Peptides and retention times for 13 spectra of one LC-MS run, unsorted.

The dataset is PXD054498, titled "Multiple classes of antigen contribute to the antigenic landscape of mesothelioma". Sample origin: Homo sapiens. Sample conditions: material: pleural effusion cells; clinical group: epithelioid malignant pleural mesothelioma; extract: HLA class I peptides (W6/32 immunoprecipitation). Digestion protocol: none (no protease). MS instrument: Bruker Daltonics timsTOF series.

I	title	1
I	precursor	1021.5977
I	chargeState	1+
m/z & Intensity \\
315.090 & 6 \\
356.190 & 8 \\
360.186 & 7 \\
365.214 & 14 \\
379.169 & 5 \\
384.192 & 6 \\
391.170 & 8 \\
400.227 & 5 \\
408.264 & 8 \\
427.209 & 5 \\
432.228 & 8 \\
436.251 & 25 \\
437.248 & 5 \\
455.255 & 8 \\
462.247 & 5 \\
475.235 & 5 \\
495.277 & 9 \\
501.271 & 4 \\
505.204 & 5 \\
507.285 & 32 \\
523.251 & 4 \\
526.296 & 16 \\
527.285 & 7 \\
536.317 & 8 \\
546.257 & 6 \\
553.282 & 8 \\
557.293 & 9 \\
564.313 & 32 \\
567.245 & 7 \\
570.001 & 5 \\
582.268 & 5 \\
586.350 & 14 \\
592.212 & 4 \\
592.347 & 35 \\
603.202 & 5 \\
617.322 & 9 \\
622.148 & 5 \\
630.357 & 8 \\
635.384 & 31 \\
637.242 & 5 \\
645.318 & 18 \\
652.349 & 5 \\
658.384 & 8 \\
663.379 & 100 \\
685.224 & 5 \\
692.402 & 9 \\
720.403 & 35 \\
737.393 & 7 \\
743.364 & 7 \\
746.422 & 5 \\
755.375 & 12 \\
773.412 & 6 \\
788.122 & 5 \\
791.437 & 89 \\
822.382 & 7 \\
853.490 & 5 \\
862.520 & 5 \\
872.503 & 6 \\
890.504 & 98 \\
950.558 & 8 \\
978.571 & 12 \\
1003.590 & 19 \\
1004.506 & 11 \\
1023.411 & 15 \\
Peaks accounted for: 586.350 (y7+); 853.490 (y10+ +PVA); 950.558 (y11+ +P); 365.214 (b4+); 436.251 (b5+ +A); 507.285 (b6+ +A); 564.313 (b7+ +G); 663.379 (b8+ +V); 720.403 (b9+ +G); 791.437 (b10+ +A); 890.504 (b11+ +V); 773.412 (b10-H2O+); 872.503 (b11-H2O+); 536.317 (a7+); 635.384 (a8+); 692.402 (a9+); 1003.590 (prec-H2O+); 437.248 (b5+ 13C)
Candidates:
- APPVAAGVGAVL, 99%
RT: 40.6 min

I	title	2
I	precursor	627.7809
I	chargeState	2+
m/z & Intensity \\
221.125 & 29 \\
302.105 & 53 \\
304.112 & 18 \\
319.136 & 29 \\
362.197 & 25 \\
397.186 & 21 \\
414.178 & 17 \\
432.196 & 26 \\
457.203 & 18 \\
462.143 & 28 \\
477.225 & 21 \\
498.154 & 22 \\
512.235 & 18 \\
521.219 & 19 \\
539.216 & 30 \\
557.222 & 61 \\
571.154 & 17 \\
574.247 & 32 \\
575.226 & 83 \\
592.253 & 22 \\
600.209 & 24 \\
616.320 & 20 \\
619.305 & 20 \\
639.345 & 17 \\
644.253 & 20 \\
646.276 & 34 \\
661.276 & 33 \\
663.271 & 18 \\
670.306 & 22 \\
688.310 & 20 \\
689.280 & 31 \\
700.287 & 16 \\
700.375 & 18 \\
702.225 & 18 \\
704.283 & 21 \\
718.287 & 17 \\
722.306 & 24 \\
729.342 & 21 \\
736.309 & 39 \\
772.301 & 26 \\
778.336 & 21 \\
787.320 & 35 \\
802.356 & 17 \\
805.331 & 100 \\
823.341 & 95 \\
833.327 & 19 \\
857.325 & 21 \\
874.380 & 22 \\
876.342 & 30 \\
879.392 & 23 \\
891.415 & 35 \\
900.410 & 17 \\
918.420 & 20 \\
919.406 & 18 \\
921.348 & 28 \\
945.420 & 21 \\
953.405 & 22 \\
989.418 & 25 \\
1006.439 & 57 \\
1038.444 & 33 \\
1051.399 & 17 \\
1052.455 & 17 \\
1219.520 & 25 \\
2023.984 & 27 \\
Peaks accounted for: 319.136 (y2+ +NW); 778.336 (y7+); 1006.439 (y9+ +LD); 362.197 (b3+ +TFL); 477.225 (b4+ +D); 592.253 (b5+ +D); 736.309 (b7+ +SG); 823.341 (b8+ +S); 302.105 (y2-NH3+); 646.276 (y6-NH3+); 876.342 (y8-NH3+); 989.418 (y9-NH3+); 574.247 (b5-H2O+); 661.276 (b6-H2O+); 718.287 (b7-H2O+); 805.331 (b8-H2O+); 918.420 (b9-H2O+); 221.125 (a2+)
Candidates:
- TFLDDSGSLNW, 99%
RT: 50.1 min

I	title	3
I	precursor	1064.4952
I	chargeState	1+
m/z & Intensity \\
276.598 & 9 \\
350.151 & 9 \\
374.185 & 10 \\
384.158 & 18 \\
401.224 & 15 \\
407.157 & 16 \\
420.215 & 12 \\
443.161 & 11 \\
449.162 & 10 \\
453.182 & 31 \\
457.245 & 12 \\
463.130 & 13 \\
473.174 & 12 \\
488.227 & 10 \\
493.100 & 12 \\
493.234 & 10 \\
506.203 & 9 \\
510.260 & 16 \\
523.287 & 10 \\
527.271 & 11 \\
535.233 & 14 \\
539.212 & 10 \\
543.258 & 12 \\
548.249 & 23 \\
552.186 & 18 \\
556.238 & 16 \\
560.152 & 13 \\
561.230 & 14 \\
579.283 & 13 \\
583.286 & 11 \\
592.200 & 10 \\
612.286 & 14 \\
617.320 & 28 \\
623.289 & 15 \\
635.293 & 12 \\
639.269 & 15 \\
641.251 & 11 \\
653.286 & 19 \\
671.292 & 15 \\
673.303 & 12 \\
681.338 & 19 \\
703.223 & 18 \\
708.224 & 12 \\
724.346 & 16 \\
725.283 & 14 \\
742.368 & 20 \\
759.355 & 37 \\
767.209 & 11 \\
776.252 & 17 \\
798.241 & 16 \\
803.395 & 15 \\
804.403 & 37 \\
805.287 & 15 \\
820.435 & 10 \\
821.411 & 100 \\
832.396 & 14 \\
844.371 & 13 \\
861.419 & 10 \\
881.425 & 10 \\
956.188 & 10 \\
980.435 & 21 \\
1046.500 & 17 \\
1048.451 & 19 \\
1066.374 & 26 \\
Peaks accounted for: 724.346 (y6+); 821.411 (y7+ +P); 612.286 (b6+); 759.355 (b7+ +F); 803.395 (y7-H2O+); 742.368 (b7-NH3+); 1046.500 (prec-H2O+); 617.320 (int. PLTGFT)
Candidates:
- NEPLTGFTW, 98%
RT: 49.7 min

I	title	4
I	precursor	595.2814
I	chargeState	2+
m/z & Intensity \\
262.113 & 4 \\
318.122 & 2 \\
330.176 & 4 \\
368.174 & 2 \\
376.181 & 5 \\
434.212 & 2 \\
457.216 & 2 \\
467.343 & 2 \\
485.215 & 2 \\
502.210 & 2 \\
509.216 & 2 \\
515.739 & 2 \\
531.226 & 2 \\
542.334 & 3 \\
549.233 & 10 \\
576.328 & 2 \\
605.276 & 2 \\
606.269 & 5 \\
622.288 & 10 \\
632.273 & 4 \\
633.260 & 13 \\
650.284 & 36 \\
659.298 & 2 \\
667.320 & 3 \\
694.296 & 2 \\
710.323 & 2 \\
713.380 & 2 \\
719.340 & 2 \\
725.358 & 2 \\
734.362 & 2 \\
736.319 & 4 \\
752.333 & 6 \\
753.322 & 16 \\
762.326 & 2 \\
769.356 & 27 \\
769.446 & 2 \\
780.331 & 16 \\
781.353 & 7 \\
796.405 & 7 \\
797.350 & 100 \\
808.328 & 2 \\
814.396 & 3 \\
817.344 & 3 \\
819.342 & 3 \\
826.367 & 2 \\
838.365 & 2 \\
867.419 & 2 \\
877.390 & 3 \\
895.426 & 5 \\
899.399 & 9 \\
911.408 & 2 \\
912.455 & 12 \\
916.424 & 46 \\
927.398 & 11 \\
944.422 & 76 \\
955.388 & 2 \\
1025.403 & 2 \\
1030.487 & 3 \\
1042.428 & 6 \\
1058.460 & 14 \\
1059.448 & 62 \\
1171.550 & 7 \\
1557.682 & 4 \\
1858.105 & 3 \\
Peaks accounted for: 912.455 (y7+); 434.212 (b3+ +NYR); 549.233 (b4+ +D); 650.284 (b5+ +T); 797.350 (b6+ +F); 944.422 (b7+ +F); 1058.460 (b8+ +N); 376.181 (y3-NH3+); 895.426 (y7-NH3+); 531.226 (b4-H2O+); 632.273 (b5-H2O+); 633.260 (b5-NH3+); 780.331 (b6-NH3+); 927.398 (b7-NH3+); 622.288 (a5+); 769.356 (a6+); 916.424 (a7+); 262.113 (int. FN)
Candidates:
- NYRDTFFNL, 99%
RT: 43.2 min

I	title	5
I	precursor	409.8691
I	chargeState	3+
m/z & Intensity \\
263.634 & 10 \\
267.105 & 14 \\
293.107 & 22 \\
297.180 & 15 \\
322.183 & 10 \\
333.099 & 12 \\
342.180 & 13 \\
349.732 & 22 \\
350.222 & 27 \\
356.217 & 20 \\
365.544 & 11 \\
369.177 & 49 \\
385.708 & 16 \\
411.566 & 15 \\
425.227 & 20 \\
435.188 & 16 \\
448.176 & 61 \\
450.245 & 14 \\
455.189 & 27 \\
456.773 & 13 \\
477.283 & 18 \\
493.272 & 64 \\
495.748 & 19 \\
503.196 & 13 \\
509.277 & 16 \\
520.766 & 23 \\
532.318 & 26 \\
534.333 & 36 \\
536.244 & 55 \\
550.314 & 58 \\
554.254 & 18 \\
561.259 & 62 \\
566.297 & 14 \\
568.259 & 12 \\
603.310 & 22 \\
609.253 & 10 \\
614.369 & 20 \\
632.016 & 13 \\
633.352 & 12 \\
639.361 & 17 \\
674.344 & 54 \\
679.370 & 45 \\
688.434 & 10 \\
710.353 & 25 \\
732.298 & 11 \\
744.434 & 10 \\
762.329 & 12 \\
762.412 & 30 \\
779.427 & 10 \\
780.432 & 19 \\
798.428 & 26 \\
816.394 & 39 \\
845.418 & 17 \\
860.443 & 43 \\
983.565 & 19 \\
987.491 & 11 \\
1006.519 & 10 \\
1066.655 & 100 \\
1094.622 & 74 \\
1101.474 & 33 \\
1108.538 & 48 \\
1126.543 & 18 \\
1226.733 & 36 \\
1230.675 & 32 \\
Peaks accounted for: 448.176 (y3+ +HEY); 561.259 (y4+ +I); 674.344 (y5+ +L); 860.443 (y7+ +SV); 1126.543 (y9+ +EH); 455.189 (b4+); 554.254 (b5+ +V); 780.432 (b7+ +LI); 293.107 (y2-H2O+); 1108.538 (y9-H2O+); 536.244 (b5-H2O+); 762.412 (b7-H2O+); 450.245 (b8-H2O++); 493.272 (int. LIHE)
Candidates:
- TEHSVLIHEY, 99%
RT: 16.5 min

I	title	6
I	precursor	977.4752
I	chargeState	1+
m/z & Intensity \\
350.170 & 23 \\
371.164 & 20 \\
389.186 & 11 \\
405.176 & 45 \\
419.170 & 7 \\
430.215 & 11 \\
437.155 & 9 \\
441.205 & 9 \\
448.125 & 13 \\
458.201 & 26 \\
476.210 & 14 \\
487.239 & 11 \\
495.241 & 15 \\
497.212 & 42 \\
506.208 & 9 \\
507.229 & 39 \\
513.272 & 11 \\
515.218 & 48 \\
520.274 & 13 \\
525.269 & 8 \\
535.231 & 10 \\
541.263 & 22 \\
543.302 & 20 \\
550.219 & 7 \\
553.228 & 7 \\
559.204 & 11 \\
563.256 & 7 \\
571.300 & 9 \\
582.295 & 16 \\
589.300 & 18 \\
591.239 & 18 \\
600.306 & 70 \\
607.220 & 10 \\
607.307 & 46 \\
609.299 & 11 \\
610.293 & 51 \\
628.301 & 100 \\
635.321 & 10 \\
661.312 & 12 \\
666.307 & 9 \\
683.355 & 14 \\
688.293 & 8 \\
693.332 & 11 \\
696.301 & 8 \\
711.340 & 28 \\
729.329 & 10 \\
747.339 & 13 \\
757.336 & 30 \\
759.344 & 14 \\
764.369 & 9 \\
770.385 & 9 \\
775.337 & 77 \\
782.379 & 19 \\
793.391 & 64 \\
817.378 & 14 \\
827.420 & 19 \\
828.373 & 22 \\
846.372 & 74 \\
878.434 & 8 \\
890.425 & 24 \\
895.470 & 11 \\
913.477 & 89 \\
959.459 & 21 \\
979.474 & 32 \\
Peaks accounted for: 350.170 (y3+ +M[Oxidation]AL); 520.274 (y5+ +GL); 607.307 (y6+ +S); 793.391 (y7+ +W); 890.425 (y8+ +P); 371.164 (b3+ +SPW); 458.201 (b4+ +S); 515.218 (b5+ +G); 628.301 (b6+ +L); 775.337 (b7+ +M[Oxidation]); 846.372 (b8+ +A); 543.302 (y6-CH4SO+); 589.300 (y6-H2O+); 497.212 (b5-H2O+); 610.293 (b6-H2O+); 711.340 (b7-CH4SO+); 782.379 (b8-CH4SO+); 600.306 (a6+); 747.339 (a7+); 913.477 (prec-CH4SO+); 959.459 (prec-H2O+); 389.186 (int. GLM[Oxidation]A); 405.176 (int. SGLM[Oxidation]); 541.263 (int. PWSGL)
Candidates:
- SPWSGLM[Oxidation]AL, 99%
RT: 47.5 min

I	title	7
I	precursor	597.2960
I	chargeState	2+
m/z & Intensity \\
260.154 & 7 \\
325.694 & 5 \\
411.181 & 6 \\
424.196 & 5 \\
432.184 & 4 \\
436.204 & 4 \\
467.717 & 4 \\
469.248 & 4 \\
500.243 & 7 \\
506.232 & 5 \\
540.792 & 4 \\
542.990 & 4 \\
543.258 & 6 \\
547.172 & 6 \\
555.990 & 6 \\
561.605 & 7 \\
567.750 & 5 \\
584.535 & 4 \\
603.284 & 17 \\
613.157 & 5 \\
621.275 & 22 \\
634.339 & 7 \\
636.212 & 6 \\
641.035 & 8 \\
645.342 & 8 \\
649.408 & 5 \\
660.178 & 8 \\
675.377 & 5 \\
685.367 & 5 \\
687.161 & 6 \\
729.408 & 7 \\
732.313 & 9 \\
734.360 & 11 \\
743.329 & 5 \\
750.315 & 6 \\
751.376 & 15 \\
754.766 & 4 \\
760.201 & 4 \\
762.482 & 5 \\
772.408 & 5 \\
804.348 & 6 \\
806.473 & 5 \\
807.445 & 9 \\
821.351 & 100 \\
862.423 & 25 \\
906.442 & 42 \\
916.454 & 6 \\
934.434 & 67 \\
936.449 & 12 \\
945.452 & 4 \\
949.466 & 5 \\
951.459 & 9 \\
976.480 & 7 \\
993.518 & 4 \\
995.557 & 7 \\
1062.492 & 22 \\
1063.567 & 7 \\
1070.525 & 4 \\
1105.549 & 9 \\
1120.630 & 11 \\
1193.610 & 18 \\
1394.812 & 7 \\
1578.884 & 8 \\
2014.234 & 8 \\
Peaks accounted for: 260.154 (y2+ +QI); 807.445 (y6+); 993.518 (y7+ +W); 543.258 (b4+); 821.351 (b6+ +YD); 411.181 (b6++); 934.434 (b7+ +L); 467.717 (b7++); 1062.492 (b8+ +Q); 976.480 (y7-NH3+); 1105.549 (y8-NH3+); 804.348 (b6-NH3+); 916.454 (b7-H2O+); 906.442 (a7+); 621.275 (int. WRYD)
Candidates:
- AEWRYDLQI, 99%
RT: 39.8 min

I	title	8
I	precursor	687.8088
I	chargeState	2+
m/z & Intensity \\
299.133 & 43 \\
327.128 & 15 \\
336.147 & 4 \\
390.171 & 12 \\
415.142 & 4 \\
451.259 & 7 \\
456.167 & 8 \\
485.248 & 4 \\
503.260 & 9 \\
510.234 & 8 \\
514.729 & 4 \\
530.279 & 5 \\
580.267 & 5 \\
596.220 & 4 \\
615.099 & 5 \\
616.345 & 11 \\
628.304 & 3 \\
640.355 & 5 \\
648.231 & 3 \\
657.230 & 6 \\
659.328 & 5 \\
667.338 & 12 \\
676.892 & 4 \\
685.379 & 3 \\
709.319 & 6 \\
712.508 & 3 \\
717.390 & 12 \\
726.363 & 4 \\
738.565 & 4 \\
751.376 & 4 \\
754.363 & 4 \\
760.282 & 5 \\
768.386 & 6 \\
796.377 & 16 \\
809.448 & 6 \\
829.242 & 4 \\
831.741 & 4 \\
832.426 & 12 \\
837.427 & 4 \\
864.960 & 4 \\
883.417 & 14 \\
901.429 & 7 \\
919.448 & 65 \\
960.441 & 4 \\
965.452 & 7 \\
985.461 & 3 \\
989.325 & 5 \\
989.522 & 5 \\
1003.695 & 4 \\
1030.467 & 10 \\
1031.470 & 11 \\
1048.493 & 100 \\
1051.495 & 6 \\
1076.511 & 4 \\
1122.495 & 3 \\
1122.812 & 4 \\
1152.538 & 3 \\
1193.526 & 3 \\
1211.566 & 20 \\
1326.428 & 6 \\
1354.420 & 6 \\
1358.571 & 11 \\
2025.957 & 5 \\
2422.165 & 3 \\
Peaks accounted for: 390.171 (y3+ +HSF); 503.260 (y4+ +L); 616.345 (y5+ +L); 717.390 (y6+ +T); 832.426 (y7+ +D); 919.448 (y8+ +S); 1048.493 (y9+ +E); 1211.566 (y10+ +Y); 327.128 (b2+ +YY); 456.167 (b3+ +E); 985.461 (b8+); 1122.495 (b9+ +H); 485.248 (y4-H2O+); 901.429 (y8-H2O+); 1030.467 (y9-H2O+); 1193.526 (y10-H2O+); 299.133 (a2+); 451.259 (int. LLHS); 1031.470 (y9-H2O+ 13C)
Candidates:
- YYESDTLLHSF, 99%
RT: 38.8 min

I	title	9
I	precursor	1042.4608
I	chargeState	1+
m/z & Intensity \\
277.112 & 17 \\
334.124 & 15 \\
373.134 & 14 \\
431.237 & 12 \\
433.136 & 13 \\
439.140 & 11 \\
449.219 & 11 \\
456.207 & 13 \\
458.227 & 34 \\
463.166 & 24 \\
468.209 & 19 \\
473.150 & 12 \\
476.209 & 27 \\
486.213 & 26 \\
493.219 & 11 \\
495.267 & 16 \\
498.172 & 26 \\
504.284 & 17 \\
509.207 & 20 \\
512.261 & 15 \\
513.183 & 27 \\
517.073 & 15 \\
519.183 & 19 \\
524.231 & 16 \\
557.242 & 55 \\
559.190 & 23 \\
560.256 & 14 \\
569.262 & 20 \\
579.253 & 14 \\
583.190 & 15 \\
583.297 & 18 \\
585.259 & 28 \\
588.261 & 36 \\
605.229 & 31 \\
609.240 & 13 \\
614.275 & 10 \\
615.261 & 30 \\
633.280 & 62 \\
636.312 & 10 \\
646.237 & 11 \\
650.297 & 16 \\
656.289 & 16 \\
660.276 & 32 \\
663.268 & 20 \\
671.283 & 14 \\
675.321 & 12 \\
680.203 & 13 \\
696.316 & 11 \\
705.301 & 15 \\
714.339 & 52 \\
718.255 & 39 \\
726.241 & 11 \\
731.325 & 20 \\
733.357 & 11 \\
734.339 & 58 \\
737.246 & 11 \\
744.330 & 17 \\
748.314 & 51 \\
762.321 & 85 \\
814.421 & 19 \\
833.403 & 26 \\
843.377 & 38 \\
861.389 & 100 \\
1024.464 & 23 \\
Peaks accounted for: 373.134 (b4+); 486.213 (b5+ +I); 633.280 (b6+ +F); 762.321 (b7+ +E); 861.389 (b8+ +V); 843.377 (b8-H2O+); 833.403 (a8+)
Candidates:
- GEGEIFEVY, 99%
RT: 41.3 min

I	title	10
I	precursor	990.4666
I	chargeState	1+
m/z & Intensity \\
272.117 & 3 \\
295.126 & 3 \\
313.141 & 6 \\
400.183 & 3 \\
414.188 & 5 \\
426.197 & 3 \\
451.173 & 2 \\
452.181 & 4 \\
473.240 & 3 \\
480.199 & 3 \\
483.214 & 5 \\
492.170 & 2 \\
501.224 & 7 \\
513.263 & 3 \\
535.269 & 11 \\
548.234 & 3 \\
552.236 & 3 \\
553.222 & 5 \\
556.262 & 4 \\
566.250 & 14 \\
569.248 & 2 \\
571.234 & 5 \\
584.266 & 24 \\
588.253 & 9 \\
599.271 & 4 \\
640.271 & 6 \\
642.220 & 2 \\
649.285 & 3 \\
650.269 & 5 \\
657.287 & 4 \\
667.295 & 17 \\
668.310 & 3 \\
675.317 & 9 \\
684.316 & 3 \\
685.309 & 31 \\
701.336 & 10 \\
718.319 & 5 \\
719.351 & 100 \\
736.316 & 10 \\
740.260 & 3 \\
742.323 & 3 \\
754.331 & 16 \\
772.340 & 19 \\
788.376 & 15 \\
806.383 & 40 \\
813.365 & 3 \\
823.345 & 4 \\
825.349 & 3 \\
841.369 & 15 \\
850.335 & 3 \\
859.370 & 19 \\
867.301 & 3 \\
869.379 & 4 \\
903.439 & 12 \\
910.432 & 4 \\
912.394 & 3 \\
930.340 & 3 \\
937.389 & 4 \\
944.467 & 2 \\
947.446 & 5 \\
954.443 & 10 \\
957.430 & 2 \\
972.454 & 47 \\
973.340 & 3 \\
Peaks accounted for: 535.269 (y5+); 719.351 (y7+ +PS); 806.383 (y8+ +S); 903.439 (y9+ +P); 272.117 (b3+ +SPS); 584.266 (b6+ +PSQ); 685.309 (b7+ +T); 772.340 (b8+ +S); 859.370 (b9+ +S); 701.336 (y7-H2O+); 788.376 (y8-H2O+); 566.250 (b6-H2O+); 667.295 (b7-H2O+); 754.331 (b8-H2O+); 841.369 (b9-H2O+); 556.262 (a6+); 972.454 (prec-H2O+); 400.183 (int. SPSQ); 414.188 (int. PSQT); 501.224 (int. PSQTS); 588.253 (int. PSQTSS); 668.310 (b7-H2O+ 13C)
Candidates:
- SPSPSQTSSL, 99%
RT: 12.3 min

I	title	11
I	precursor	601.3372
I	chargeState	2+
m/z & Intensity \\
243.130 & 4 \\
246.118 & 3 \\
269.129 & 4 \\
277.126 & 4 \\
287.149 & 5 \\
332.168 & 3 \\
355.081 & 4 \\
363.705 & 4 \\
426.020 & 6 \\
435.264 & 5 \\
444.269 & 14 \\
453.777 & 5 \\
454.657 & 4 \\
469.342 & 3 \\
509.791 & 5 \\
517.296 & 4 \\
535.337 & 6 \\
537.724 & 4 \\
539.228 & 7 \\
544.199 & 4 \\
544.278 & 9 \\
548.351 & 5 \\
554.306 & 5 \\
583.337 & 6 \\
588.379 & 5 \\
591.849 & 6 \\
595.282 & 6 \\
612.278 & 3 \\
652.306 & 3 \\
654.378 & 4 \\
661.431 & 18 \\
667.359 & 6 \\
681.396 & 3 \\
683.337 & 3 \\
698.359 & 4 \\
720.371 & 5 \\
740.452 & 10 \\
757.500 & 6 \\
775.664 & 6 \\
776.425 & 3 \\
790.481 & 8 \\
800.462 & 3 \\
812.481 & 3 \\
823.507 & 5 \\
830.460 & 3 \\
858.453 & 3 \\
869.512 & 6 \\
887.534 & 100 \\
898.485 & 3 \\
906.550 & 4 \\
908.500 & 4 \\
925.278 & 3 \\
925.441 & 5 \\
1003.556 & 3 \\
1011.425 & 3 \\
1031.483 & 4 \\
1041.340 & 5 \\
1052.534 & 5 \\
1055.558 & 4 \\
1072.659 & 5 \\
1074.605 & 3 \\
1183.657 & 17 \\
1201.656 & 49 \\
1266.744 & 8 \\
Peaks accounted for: 435.264 (y3+ +LRF); 548.351 (y4+ +L); 661.431 (y5+ +L); 790.481 (y6+ +E); 887.534 (y7+ +P); 444.269 (y7++); 869.512 (y7-H2O+); 509.791 (b8-H2O++); 287.149 (a2+); 1201.656 (prec+)
Candidates:
- QWPELLLRF, 99%
RT: 54.5 min

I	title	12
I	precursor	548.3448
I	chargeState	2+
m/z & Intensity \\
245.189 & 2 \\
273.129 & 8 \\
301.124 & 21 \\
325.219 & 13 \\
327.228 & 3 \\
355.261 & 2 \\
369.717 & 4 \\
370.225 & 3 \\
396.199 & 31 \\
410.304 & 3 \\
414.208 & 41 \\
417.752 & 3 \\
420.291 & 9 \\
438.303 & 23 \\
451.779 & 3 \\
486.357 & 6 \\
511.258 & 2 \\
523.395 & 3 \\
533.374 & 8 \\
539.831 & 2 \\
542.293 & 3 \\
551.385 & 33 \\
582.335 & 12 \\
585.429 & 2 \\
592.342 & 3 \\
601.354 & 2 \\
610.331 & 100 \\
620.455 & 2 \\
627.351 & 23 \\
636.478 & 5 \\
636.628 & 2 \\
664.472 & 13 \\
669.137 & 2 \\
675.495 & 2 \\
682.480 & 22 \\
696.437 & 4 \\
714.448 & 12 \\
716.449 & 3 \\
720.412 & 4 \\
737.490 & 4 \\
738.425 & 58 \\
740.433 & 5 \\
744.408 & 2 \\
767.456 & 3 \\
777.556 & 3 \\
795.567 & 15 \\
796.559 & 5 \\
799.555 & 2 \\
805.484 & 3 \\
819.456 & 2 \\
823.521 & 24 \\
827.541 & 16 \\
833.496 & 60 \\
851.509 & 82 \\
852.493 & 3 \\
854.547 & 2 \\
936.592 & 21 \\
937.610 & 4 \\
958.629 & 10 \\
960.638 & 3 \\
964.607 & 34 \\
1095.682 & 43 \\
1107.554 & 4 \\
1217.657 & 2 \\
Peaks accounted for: 245.189 (y2+ +IL); 486.357 (y4+ +KI); 585.429 (y5+ +V); 682.480 (y6+ +P); 795.567 (y7+ +L); 958.629 (y8+ +Y); 301.124 (b2+ +HY); 414.208 (b3+ +L); 511.258 (b4+ +P); 610.331 (b5+ +V); 738.425 (b6+ +K); 369.717 (b6++); 851.509 (b7+ +I); 964.607 (b8+ +I); 396.199 (b3-H2O+); 720.412 (b6-H2O+); 833.496 (b7-H2O+); 417.752 (b7-NH3++); 273.129 (a2+); 582.335 (a5+); 823.521 (a7+); 936.592 (a8+); 539.831 (prec-NH3++); 1095.682 (prec+); 325.219 (int. PVK); 438.303 (int. LPVK); 551.385 (int. PVKII); 370.225 (b6++ 13C); 796.559 (y7+ 13C); 937.610 (a8+ 13C)
Candidates:
- HYLPVKIIL, 99%
RT: 44.5 min

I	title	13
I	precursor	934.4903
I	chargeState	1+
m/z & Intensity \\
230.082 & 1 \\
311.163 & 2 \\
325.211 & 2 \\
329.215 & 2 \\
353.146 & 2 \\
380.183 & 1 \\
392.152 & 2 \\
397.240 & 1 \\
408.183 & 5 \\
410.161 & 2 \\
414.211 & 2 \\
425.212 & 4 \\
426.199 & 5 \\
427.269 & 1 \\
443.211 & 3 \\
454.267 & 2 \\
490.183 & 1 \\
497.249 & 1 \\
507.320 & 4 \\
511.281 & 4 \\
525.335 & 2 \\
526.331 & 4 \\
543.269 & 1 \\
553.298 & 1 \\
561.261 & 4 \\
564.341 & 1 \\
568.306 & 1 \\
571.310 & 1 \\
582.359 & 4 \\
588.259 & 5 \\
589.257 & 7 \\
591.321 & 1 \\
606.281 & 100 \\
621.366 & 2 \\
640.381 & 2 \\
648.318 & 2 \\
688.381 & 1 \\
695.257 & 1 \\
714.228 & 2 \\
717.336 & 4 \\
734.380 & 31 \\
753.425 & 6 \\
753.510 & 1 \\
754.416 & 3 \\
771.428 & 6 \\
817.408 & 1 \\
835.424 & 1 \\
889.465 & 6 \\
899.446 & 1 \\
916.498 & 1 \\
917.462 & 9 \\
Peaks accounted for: 353.146 (y3+ +GNY); 410.161 (y4+ +G); 606.281 (y6+ +PV); 734.380 (y7+ +K); 835.424 (y8+ +T); 329.215 (b3+ +VTK); 525.335 (b5+ +PV); 582.359 (b6+ +G); 753.425 (b8+ +GN); 392.152 (y4-H2O+); 589.257 (y6-NH3+); 717.336 (y7-NH3+); 817.408 (y8-H2O+); 507.320 (b5-H2O+); 564.341 (b6-H2O+); 621.366 (b7-H2O+); 916.498 (prec-H2O+); 917.462 (prec-NH3+); 425.212 (int. PVGGN); 754.416 (b8+ 13C)
Candidates:
- VTKPVGGNY, 99%
RT: 8.3 min